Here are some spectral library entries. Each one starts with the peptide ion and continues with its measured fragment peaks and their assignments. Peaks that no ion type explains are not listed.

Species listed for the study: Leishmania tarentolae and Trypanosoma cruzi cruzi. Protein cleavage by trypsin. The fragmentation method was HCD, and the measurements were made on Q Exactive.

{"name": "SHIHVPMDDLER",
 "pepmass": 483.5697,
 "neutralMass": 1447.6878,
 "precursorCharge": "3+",
 "ms2": [[110.071, 41.4, "imm H"], [158.092, 7.8, "y1-17"], [175.119, 65.4, "y1"], [201.105, 42.6, "int(PM-28)"], [209.139, 8.7, "int(HV-28)"], [223.156, 14.0, "int(HI-28)"], [225.098, 52.9, "b2"], [229.100, 6.4, "int(PM)"], [229.119, 9.2, "b4-18^2"], [237.135, 7.5, "int(HV)"], [238.124, 9.5, "b4^2"], [251.150, 23.7, "int(HI)"], [304.162, 9.2, "y2"], [320.171, 6.4, "b3-18"], [336.185, 6.7, "b6^2"], [338.182, 73.5, "b3"], [344.130, 11.9, "int(PMD)"], [350.218, 17.2, "int(IHV)"], [417.246, 42.6, "y3"], [438.200, 47.1, "y7^2"], [447.246, 37.7, "a4"], [457.233, 6.2, "b4-18"], [459.155, 8.5, "int(PMDD)"], [475.240, 100.0, "b4"], [532.273, 36.1, "y4"], [546.313, 17.5, "a5"], [574.309, 43.1, "b5"], [647.300, 84.2, "y5"], [778.339, 85.5, "y6"], [875.392, 84.5, "y7"]]}
Assignment confidence: 99%

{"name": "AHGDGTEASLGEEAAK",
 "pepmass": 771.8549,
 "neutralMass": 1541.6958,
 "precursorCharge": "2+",
 "ms2": [[110.072, 22.7, "imm H"], [129.102, 8.2, "y1-18"], [130.087, 7.9, "y1-17"], [147.113, 18.2, "y1"], [181.108, 22.3, "a2"], [209.103, 100.0, "b2"], [218.149, 12.3, "y2"], [266.125, 9.8, "b3"], [289.190, 9.2, "y3"], [381.153, 8.2, "b4"], [604.293, 11.8, "y6"], [739.311, 5.3, "b8"], [875.450, 6.9, "y9"], [1105.545, 4.9, "y11"], [1162.555, 6.1, "y12"], [1334.601, 28.3, "y14"]]}
Assignment confidence: 99%

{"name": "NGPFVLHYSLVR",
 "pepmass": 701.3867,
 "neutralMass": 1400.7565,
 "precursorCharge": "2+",
 "ms2": [[110.071, 16.5, "imm H"], [120.081, 22.9, "imm F"], [144.077, 9.6, "a2"], [172.072, 10.8, "b2"], [175.119, 74.0, "y1"], [252.097, 17.4, "b3-17"], [269.125, 23.0, "b3"], [344.196, 15.8, "int(PFV)"], [388.197, 13.1, "a4"], [399.166, 20.3, "b4-17"], [416.192, 14.7, "b4"], [474.303, 19.2, "y4"], [498.235, 13.9, "b5-17"], [637.367, 41.4, "y5"], [774.426, 87.6, "y6"], [887.510, 100.0, "y7"], [986.579, 26.4, "y8"]]}
Assignment confidence: 99%

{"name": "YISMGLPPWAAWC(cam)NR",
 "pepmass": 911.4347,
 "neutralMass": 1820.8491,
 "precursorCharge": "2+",
 "ms2": [[136.076, 32.1, "imm Y"], [159.092, 5.6, "imm W"], [175.119, 5.7, "y1"], [219.079, 5.0, "int(SM)"], [249.160, 20.0, "a2"], [276.101, 10.9, "int(SMG)"], [277.155, 9.7, "b2"], [346.175, 4.2, "b3-18"], [364.185, 7.1, "b3"], [389.185, 4.5, "int(ISMG)"], [449.195, 3.7, "y3"], [524.251, 8.0, "a5"], [552.250, 7.2, "b5"], [635.275, 6.8, "y4"], [637.342, 4.6, "a6"], [665.332, 5.1, "b6"], [777.346, 7.1, "y6"], [1060.481, 13.5, "y8"], [1157.532, 100.0, "y9"], [1327.639, 6.9, "y11"], [1545.715, 7.1, "y13"]]}
Assignment confidence: 99%